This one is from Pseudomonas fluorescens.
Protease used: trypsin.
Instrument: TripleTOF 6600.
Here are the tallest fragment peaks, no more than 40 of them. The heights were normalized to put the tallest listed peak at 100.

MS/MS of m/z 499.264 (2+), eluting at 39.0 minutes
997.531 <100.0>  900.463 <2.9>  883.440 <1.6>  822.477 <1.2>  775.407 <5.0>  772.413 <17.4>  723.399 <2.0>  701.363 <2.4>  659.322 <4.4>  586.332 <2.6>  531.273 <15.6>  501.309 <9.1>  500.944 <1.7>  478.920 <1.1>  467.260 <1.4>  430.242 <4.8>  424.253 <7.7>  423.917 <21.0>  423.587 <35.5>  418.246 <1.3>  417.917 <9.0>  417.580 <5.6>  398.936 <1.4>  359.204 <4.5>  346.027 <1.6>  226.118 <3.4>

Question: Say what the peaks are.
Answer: b2 at 226.118, b4 at 467.260, y5 at 531.273, y6 at 659.322, y7 at 772.413, y8-17 at 883.440, y8 at 900.463

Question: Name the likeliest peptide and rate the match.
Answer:
#1 PQLQPGMAR: 99%

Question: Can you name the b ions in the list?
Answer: b2 and b4.

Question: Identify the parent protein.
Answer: Dihydroneopterin triphosphate 2'-epimerase (folX, A0A125QHN6), residues 2 to 10 (not unique: other genes encoding it, 5).